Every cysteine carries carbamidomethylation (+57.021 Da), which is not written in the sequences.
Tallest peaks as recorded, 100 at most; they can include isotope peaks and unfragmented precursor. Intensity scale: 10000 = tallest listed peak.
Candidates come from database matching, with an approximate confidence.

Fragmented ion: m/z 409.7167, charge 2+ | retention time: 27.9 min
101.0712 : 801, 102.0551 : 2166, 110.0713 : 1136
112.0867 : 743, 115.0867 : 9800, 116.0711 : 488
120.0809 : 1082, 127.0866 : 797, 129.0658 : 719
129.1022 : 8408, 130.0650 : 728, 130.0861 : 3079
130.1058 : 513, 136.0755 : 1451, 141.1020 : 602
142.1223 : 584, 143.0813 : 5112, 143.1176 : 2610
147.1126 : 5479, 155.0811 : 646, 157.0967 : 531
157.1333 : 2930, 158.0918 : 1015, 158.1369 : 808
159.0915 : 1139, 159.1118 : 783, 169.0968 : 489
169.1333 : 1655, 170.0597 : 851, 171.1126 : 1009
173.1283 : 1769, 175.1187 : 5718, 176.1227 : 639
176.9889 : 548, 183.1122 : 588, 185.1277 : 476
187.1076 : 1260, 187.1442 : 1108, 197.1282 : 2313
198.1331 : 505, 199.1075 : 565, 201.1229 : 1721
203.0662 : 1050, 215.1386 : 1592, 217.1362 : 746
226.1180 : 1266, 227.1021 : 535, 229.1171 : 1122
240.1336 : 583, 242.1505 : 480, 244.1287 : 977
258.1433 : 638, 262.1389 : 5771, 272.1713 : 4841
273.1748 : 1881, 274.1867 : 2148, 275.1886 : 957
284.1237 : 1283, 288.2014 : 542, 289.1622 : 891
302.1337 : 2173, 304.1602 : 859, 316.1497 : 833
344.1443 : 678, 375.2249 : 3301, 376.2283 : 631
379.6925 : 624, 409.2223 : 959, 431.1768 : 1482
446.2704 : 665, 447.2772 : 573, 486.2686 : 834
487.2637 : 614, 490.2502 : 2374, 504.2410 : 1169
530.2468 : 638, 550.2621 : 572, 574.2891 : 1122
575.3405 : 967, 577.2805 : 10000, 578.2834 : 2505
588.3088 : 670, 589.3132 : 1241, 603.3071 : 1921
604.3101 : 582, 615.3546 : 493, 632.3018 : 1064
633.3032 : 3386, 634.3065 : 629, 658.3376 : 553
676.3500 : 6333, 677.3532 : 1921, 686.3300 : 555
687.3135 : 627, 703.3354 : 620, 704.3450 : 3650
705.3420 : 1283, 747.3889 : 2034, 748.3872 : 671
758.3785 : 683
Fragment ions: 147.1126 = y1 +K | 262.1389 = y2 +D | 375.2249 = y3 +L | 490.2502 = y4 +D | 577.2805 = y5 +S | 676.3500 = y6 +V | 747.3889 = y7 +A | 143.0813 = b2 +AA | 242.1505 = b3 +V | 129.1022 = y1-H2O | 130.0861 = y1-NH3 | 244.1287 = y2-H2O | 658.3376 = y6-H2O | 115.0867 = a2 | 240.1336 = int. AVS-H2O | 258.1433 = int. AVS | 284.1237 = int. VSD-H2O | 302.1337 = int. VSD | 316.1497 = int. SDL | 344.1443 = int. DLD | 431.1768 = int. SDLD | 130.1058 = y1-H2O 13C | 376.2283 = y3 13C | 578.2834 = y5 13C | 677.3532 = y6 13C | 748.3872 = y7 13C
Candidates, best first:
* AAVSDLDK, 0.99
Mods: none
Calculated monoisotopic mass: 817.4181 Da
Intensity explained: 47%
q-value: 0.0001
Protein match: Zinc finger FYVE domain-containing protein 16 (ZFYVE16, Q7Z3T8)
Position in protein: 7-14

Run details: Species of origin: Homo sapiens. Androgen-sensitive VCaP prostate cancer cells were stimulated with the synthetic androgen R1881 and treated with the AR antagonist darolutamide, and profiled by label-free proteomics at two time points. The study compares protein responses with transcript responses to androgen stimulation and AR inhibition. Digestion enzyme: trypsin. Fragmentation was carried out by HCD, with Q Exactive Plus as the instrument.